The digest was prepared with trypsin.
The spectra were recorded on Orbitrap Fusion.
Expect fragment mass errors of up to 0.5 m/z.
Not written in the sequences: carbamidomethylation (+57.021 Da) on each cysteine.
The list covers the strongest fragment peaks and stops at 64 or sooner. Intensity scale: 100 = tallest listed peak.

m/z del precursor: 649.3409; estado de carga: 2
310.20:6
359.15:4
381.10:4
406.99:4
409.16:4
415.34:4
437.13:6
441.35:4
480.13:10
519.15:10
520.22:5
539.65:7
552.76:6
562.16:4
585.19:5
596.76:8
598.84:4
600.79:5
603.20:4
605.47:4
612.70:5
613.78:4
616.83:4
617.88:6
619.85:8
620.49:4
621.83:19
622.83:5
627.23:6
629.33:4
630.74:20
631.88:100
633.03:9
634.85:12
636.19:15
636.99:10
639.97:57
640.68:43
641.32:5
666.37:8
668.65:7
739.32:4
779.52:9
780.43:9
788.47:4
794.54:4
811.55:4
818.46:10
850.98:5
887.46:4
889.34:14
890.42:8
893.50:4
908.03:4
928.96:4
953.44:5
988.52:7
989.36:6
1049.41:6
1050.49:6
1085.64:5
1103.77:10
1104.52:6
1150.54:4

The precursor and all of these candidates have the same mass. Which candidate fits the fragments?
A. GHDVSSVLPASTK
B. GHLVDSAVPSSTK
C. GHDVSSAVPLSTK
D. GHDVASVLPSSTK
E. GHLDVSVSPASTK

D: GHDVASVLPSSTK. Matching b and y ions: 9 for A, 8 for B, 8 for C, 14 for D and 4 for E.

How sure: confident, 99%
Peak assignments:
  310.20 b3
  409.16 b4
  480.13 b5
  519.15 y5
  631.88 y6
  633.03 y6 13C
  639.97 precursor-H2O^2+
  666.37 b7
  779.52 b8
  818.46 y8
  889.34 y9
  890.42 y9 13C
  988.52 y10
  1050.49 b11
  1085.64 y11-H2O
  1103.77 y11